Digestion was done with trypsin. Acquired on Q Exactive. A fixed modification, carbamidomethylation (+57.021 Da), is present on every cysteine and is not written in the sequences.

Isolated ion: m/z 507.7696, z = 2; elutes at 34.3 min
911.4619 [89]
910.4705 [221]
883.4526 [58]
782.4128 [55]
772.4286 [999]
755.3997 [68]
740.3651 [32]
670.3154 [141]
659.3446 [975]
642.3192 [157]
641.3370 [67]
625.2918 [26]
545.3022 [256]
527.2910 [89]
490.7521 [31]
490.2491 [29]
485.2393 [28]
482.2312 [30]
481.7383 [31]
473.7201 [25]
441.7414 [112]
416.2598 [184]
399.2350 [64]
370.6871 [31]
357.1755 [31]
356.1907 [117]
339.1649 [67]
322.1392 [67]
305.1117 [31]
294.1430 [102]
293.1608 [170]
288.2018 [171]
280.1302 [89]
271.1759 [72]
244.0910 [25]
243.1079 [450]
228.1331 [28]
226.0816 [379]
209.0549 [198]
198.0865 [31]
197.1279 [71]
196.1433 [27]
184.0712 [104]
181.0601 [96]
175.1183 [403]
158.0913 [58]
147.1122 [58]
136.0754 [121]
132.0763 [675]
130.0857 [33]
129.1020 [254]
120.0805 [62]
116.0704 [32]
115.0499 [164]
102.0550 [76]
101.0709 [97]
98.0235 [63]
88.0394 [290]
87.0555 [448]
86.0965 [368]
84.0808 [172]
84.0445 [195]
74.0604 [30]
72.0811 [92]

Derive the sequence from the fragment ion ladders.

Precursor: m/z 507.7696; charge: 2+; neutral mass: 1013.525 Da.

The y ladder begins at 19.018 (water plus a proton) and is read from the C-terminus:
y1 175.1183: +156.1005 = R
y2 288.2018: +113.0835 = L/I
y3 416.2598: +128.0580 = Q
y4 545.3022: +129.0424 = E
y5 659.3446: +114.0424 = N
y6 772.4286: +113.0840 = L/I
The gap from the last y ion to the whole peptide (MH+) is 242.10, which corresponds to tentatively N + Q, order unknown

The b ions, taken from the N-terminus, build up from a proton (1.007):
b2 243.1079: +242.1006 = tentatively N + Q, order unknown
b3 356.1907: +113.0828 = L/I

Together the steps give <gap 242.1006>LNEQLR, with each open stretch written as its mass. Read L as L or I.

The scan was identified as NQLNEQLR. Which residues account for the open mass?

- NQ: calculated 242.102, observed 242.1006
Peptide mass: 1013.525 Da (calculated).

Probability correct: 99%
Assignments: 84.0445 [immonium E-H2O]; 86.0965 [immonium L/I]; 87.0555 [a1]; 101.0709 [immonium Q]; 102.0550 [immonium E]; 158.0913 [y1-NH3]; 175.1183 [y1]; 226.0816 [b2-NH3]; 228.1331 [internal LN]; 243.1079 [b2]; 244.0910 [internal NE]; 271.1759 [y2-NH3]; 288.2018 [y2]; 339.1649 [b3-NH3]; 356.1907 [b3]; 357.1755 [internal LNE]; 399.2350 [y3-NH3]; 416.2598 [y3]; 441.7414 [y7-H2O^2]; 527.2910 [y4-H2O]; 545.3022 [y4]; 641.3370 [y5-H2O]; 642.3192 [y5-NH3]; 659.3446 [y5]; 755.3997 [y6-NH3]; 772.4286 [y6]; 883.4526 [y7-NH3]